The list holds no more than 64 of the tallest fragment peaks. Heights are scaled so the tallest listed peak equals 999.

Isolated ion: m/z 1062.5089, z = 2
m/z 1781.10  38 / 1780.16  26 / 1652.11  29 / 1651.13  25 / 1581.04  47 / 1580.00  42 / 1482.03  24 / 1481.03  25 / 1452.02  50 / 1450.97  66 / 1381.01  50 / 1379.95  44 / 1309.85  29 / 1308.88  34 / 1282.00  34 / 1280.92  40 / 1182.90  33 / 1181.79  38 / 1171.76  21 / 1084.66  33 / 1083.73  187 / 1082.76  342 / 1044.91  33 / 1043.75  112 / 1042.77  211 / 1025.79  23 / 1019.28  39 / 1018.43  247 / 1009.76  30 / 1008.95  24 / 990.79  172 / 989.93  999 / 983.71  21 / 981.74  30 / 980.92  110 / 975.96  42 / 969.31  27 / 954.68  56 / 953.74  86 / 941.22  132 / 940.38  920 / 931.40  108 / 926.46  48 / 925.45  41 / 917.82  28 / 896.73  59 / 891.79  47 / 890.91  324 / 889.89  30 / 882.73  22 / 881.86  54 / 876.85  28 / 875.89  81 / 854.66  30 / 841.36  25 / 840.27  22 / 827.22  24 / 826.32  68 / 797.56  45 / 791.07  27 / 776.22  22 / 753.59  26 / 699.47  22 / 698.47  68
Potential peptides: {"VERPVGDEAEPEAAEAEVVGA": 0.99}
Calculated mass: 2123.0019 Da; Mass error: +0.7 ppm; Taxon: Selaginella moellendorffii
Fragment annotation: 1042.77 = y11, 1171.76 = y12, 753.59 = b7, 953.74 = b9, 1082.76 = b10, 1308.88 = b12, 1379.95 = b13, 1450.97 = b14, 1580.00 = b15, 1651.13 = b16, 1780.16 = b17, 940.38 = b18²⁺, 989.93 = b19²⁺, 1018.43 = b20²⁺, 931.40 = b18-H2O²⁺, 980.92 = b19-H2O²⁺, 854.66 = a8, 954.68 = b9 13C, 1043.75 = y11 13C, 1083.73 = b10 13C, 1309.85 = b12 13C, 1452.02 = b14 13C, 1581.04 = b15 13C, 1652.11 = b16 13C

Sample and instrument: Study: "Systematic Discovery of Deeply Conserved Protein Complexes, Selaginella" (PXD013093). The specimen is from Selaginella moellendorffii. Sample conditions: run type: fraction series; material: green tissue; extract: native protein extract, size exclusion chromatography; fraction: SEC fraction 04. The peptides result from digestion with trypsin. The mass spectrometer used for acquisition was Orbitrap Fusion Lumos. Fragment m/z values are accurate only to about 0.5.